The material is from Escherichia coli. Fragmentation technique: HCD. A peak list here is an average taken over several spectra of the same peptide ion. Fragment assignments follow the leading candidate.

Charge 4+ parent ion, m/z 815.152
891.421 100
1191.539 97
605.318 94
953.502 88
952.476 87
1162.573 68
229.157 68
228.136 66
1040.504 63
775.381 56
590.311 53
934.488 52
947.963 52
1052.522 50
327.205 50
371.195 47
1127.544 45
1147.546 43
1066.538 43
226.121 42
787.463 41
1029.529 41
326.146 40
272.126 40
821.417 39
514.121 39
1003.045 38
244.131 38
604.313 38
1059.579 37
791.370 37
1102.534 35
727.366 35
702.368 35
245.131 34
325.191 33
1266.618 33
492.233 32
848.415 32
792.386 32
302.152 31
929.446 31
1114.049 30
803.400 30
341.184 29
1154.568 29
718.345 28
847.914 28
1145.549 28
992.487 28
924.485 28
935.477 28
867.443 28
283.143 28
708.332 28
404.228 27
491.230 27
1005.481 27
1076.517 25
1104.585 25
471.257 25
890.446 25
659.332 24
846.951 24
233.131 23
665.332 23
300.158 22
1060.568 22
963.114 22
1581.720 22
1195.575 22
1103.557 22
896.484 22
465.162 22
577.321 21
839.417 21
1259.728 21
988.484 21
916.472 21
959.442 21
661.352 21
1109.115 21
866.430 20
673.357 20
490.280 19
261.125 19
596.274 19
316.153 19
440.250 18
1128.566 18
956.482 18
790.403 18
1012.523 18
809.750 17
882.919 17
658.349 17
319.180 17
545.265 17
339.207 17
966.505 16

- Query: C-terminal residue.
  That is arginine (R).

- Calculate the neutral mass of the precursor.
  Take the m/z, subtract 1.00728, multiply what remains by 4, and you get 3256.579 Da.

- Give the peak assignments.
  302.152 (internal PFG); 404.228 (y3); 590.311 (y4); 708.332 (b6); 718.345 (y11-NH3++); 727.366 (y5); 775.381 (y19+++); 791.370 (y12++); 803.400 (b7-H2O); 821.417 (b7); 847.914 (y13++); 848.415 (y13++ isotope); 882.919 (y14-NH3++); 891.421 (y14++); 916.472 (b8-H2O); 934.488 (b8); 935.477 (y7-NH3); 947.963 (y15++); 952.476 (y7); 1040.504 (y17++); 1066.538 (y8); 1114.049 (y18++); 1162.573 (y19++); 1195.575 (y9); 1266.618 (y21-H2O++); 1581.720 (y12)

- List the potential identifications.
  YTSQLDLLPFGQLSIEEQENPQHWQTR, very high

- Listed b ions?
  b6, b7 and b8.

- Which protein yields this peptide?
  Putative cellulose biosynthesis protein BcsQ (bcsQ, P37655), residues 67 to 93.

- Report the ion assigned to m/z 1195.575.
  The signal at m/z 1195.575 is annotated y9: the last 9 residues (ENPQHWQTR), charge 1+.

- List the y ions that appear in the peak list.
  y3, y4, y5, y7, y8, y9, y12, y13, y14, y15, y17, y18 and y19.